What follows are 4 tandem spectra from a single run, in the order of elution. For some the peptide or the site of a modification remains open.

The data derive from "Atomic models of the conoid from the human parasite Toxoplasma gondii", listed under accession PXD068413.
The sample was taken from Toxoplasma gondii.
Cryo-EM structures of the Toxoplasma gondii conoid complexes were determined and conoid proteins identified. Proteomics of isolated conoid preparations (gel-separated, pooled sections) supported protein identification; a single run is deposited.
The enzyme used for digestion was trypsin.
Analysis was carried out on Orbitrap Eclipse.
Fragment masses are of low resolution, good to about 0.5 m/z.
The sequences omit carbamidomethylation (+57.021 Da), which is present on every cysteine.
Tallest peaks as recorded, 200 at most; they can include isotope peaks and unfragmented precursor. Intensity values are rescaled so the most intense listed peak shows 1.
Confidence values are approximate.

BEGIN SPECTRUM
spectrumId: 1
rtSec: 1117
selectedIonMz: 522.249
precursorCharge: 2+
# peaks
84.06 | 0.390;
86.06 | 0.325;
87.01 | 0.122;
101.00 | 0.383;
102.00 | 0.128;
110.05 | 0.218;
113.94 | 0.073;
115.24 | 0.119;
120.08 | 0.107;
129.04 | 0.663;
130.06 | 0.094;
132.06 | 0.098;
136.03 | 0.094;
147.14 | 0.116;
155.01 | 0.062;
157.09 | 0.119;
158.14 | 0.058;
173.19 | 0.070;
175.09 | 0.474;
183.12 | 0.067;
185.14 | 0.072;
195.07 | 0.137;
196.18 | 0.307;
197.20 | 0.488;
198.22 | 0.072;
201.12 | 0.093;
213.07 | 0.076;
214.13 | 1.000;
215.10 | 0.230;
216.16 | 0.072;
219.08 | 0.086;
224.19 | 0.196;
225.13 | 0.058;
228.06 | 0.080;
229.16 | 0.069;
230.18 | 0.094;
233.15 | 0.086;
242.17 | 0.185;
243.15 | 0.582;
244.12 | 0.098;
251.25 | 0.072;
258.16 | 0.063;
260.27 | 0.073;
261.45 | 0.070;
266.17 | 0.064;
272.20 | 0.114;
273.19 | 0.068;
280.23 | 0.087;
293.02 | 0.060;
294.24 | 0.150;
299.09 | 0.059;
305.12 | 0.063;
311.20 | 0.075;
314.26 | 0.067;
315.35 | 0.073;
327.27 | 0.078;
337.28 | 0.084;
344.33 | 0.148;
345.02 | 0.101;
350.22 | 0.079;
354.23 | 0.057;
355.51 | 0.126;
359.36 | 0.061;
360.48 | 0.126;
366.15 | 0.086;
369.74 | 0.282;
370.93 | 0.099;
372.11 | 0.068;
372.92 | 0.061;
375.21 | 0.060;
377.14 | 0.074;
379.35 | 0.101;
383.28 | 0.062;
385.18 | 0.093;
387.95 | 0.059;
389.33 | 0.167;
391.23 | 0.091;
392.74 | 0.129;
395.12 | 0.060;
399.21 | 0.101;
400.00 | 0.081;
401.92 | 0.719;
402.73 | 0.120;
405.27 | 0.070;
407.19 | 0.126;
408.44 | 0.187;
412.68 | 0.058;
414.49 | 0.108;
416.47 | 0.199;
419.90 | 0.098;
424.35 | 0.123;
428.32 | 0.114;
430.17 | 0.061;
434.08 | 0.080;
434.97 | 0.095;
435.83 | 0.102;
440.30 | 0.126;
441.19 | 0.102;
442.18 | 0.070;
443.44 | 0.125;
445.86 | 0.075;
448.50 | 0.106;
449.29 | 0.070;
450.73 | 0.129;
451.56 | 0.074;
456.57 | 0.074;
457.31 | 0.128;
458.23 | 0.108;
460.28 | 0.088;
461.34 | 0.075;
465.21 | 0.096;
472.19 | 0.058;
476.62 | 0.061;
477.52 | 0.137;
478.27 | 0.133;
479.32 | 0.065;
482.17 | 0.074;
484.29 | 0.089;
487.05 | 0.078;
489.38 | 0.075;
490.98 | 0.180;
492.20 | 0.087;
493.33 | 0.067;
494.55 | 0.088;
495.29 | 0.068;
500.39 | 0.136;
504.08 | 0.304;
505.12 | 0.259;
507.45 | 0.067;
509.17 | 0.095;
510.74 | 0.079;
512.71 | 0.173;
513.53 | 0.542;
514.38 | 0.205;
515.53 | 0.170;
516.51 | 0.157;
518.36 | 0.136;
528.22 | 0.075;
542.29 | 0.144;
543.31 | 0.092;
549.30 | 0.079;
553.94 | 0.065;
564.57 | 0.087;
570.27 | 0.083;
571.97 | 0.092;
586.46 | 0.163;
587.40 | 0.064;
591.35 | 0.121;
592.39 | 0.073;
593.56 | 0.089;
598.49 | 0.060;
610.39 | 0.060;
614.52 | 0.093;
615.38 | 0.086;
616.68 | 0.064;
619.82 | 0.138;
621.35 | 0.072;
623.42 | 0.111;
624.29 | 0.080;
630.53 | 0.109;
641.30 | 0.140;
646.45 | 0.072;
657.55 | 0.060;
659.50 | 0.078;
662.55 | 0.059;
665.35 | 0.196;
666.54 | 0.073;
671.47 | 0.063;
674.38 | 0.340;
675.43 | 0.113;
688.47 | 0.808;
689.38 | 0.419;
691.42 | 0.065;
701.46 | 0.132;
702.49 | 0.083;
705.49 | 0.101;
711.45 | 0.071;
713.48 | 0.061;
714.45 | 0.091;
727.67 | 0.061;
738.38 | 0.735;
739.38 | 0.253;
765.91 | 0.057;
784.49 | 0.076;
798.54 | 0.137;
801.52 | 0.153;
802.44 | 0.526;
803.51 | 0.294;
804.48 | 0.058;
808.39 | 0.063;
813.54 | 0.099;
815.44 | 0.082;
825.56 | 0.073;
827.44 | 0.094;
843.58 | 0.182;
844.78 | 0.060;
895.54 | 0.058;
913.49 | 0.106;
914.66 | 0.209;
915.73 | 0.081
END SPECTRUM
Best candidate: unknown

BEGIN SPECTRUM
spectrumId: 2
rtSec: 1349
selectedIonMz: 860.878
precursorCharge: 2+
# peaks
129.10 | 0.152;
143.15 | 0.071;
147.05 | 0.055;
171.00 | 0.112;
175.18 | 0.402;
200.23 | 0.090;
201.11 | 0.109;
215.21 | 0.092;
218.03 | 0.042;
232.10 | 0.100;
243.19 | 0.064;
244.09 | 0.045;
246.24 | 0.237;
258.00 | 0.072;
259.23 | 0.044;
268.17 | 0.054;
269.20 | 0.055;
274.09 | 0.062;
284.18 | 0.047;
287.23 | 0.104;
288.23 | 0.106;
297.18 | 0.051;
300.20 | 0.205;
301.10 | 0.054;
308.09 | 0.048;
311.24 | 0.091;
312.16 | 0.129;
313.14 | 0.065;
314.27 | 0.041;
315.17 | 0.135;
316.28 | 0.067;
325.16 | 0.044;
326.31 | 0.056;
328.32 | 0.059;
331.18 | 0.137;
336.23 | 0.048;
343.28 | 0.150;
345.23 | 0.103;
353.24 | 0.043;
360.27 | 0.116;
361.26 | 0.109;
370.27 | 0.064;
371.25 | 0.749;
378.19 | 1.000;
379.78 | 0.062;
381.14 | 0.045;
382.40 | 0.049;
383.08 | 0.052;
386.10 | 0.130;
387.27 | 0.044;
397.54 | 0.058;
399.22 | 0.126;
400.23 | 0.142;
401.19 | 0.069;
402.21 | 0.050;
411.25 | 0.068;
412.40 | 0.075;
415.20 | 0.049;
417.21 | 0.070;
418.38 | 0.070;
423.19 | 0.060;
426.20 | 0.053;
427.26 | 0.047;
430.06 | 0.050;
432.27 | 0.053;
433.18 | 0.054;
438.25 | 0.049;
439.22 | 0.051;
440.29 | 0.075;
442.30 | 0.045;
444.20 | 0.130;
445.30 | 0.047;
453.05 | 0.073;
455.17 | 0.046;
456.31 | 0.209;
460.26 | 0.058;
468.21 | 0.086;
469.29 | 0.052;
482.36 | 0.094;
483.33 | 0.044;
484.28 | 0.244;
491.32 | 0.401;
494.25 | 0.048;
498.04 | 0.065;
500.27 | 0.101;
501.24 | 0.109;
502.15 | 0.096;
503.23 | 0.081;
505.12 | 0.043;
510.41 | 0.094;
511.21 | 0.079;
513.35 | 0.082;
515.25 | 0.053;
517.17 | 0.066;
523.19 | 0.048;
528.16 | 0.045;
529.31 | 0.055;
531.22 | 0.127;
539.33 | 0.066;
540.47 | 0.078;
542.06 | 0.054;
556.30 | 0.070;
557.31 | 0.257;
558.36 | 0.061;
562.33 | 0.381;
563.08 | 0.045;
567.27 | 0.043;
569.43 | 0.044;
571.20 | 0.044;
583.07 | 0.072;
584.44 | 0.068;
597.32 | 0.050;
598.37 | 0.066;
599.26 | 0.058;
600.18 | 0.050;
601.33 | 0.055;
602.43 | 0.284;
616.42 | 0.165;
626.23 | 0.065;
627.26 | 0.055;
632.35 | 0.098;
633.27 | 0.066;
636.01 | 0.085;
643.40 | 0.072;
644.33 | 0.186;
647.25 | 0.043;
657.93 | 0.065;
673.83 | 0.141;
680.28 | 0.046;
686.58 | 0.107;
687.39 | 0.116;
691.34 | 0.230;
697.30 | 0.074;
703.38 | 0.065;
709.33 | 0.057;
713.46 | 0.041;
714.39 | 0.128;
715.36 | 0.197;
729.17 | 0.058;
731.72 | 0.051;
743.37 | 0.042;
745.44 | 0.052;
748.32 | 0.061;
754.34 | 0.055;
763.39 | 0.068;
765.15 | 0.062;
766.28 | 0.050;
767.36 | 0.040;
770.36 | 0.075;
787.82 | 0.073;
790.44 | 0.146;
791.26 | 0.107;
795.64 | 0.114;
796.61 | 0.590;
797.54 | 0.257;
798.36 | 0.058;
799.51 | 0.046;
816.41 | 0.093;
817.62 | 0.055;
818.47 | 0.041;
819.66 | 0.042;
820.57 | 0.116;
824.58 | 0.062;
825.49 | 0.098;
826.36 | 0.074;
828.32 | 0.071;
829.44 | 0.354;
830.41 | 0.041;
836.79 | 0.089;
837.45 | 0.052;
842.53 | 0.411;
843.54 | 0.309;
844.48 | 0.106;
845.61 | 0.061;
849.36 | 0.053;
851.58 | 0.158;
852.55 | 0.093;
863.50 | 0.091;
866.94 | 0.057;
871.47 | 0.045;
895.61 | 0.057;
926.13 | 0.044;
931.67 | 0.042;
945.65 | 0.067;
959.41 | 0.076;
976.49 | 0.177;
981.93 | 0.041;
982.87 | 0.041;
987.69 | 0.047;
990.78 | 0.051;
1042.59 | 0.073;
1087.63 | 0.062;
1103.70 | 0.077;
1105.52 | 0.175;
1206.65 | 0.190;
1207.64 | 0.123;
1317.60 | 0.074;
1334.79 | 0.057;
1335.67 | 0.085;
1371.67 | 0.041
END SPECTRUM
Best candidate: unidentified

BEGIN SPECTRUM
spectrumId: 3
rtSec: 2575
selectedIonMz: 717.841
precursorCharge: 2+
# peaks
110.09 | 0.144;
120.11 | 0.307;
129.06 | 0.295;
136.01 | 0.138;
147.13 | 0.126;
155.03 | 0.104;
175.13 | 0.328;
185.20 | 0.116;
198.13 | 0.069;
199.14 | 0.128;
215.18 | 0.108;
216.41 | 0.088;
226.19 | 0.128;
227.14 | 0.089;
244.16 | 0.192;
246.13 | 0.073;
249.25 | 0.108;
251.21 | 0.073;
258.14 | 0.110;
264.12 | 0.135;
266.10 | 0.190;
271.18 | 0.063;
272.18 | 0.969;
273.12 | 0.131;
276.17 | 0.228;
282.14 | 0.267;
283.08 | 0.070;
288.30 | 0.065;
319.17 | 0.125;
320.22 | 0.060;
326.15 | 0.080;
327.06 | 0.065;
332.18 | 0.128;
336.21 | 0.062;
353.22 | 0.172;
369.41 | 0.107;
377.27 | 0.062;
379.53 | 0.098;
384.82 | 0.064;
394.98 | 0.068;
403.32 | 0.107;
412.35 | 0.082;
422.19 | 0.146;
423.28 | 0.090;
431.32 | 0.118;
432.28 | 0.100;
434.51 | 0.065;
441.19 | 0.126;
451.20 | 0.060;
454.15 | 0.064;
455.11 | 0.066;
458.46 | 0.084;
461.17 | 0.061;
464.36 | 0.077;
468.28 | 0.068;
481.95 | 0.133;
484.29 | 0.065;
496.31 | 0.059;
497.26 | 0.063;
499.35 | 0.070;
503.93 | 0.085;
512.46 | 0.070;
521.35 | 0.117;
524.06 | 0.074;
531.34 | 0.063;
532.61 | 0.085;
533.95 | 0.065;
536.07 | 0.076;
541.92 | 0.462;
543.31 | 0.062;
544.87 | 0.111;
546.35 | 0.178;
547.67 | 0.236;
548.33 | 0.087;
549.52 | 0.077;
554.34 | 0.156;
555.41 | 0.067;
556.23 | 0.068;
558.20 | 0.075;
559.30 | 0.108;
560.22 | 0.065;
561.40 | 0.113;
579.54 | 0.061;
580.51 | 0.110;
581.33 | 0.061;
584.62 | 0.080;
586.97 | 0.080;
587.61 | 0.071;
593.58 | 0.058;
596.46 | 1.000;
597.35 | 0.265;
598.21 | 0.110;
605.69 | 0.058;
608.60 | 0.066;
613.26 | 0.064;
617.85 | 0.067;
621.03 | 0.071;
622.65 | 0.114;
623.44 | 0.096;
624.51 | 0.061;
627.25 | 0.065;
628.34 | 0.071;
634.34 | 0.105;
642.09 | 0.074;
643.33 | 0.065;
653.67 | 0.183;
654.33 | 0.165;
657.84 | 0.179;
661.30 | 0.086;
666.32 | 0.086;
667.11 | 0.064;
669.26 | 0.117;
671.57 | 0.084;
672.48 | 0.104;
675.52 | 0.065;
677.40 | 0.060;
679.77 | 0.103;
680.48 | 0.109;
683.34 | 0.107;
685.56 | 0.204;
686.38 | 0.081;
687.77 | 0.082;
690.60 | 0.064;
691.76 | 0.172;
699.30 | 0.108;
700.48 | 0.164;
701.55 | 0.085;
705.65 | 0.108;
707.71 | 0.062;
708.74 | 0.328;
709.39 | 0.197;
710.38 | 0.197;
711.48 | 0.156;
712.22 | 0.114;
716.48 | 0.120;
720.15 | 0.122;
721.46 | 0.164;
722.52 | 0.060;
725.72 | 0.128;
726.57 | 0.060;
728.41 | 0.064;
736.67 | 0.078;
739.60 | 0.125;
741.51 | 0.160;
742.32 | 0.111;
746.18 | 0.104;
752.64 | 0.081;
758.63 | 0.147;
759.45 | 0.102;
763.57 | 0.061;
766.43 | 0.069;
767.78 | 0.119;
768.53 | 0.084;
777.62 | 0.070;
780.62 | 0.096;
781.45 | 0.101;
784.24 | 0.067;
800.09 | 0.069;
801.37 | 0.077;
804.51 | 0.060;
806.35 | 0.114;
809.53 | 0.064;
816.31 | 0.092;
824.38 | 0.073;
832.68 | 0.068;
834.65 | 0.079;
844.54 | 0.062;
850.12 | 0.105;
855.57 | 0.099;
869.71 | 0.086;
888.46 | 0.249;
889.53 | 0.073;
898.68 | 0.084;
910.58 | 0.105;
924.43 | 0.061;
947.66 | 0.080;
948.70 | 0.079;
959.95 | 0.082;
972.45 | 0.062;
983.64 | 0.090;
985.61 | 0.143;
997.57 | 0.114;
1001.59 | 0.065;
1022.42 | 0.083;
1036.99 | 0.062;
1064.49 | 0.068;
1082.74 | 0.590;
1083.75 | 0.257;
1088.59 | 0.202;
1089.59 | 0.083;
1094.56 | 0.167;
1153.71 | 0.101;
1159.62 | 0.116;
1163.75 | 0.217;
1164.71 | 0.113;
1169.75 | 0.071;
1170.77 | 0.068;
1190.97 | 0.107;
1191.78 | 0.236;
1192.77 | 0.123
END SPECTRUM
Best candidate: QDPPSEFLGTSEK - 0.99
Elemental formula: C62H95N15O24; Theoretical neutral mass: 1433.6674 Da; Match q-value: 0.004; Species: Toxoplasma gondii; Order not fixed by the main ion series: Q1-D2, T10-S11
Matched peaks: F immonium 120.11; y1+ 147.13; b2-H2O+ 226.19; b2+ 244.16; y2+ 276.17; y4+ 464.36; a5+ 497.26; y5+ 521.35; y11++ 596.46; y6+ 634.34; b6+ 654.33; prec-H2O++ 708.74; y7+ 781.45; b7+ 801.37; y8+ 910.58; y9+ 997.57; y10+ 1094.56; b11+ 1159.62; y11+ 1191.78; y11+ iso1 1192.77

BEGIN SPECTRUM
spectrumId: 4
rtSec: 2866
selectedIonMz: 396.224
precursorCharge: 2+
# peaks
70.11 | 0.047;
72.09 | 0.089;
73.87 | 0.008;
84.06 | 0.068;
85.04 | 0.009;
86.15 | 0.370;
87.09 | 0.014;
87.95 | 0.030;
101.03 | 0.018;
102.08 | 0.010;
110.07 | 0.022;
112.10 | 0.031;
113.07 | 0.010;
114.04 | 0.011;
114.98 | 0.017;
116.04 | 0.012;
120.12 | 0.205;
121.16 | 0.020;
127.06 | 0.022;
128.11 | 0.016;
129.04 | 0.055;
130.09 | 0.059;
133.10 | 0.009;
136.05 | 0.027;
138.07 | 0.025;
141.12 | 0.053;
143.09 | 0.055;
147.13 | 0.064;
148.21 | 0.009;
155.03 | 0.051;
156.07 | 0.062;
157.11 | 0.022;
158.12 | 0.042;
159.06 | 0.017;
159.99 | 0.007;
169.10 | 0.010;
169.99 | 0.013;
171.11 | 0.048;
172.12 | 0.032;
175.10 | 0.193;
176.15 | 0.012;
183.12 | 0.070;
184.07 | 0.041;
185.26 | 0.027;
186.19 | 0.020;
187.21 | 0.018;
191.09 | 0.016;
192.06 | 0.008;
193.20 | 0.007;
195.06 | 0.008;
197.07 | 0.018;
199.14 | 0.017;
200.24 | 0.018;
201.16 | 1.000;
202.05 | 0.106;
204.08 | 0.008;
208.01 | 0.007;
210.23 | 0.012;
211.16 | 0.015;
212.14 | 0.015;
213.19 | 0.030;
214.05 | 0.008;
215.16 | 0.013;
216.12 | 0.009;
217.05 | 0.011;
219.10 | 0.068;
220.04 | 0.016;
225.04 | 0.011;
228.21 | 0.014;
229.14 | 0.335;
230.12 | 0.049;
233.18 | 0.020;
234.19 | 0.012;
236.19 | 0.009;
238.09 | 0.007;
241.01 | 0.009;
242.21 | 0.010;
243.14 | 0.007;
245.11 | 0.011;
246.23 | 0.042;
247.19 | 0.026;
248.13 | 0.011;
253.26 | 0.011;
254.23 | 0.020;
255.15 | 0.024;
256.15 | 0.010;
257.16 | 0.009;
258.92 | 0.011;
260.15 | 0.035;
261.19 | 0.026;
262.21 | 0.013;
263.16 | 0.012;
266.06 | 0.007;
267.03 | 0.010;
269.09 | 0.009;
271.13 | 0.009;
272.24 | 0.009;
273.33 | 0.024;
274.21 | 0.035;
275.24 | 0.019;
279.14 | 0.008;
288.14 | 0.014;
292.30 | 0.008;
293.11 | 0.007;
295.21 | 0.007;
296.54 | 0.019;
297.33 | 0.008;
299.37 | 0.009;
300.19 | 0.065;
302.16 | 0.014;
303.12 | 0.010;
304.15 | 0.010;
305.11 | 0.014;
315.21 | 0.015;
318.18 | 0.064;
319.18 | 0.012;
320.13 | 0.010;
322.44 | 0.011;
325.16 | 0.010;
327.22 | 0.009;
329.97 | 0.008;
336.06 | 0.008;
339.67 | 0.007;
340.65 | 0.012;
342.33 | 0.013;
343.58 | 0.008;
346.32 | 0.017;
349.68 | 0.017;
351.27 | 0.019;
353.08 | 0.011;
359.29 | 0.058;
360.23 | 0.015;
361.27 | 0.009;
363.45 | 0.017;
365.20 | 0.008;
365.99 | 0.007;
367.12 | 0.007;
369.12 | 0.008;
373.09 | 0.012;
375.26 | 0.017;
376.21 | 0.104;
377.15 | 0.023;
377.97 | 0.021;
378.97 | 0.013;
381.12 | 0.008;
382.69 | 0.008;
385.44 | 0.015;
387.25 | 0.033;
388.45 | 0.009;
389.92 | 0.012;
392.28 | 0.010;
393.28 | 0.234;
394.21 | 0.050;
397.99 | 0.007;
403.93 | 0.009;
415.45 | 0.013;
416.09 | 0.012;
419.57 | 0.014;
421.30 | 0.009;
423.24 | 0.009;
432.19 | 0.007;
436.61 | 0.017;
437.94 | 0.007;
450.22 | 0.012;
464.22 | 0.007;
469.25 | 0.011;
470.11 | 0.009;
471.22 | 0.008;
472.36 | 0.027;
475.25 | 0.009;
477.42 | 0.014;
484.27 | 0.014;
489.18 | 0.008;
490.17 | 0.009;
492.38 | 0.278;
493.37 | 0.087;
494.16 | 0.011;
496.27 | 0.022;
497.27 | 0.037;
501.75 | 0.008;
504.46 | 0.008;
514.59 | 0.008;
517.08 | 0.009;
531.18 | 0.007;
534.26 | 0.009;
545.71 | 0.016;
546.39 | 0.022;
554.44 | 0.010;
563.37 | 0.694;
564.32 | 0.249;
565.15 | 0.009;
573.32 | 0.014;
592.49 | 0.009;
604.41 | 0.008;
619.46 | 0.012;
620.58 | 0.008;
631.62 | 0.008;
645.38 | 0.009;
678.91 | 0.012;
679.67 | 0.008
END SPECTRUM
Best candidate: DLAVFAR - 0.80
Matched peaks: V immonium 72.09; L/I immonium 86.15; F immonium 120.12; y1-NH3+ 158.12; y1+ 175.10; a2+ 201.16; b2+ 229.14; y2+ 246.23; b3+ 300.19; y3-NH3+ 376.21; y3-NH3+ iso1 377.15; y3+ 393.28; y3+ iso1 394.21; y4+ 492.38; y4+ iso1 493.37; y5+ 563.37; y5+ iso1 564.32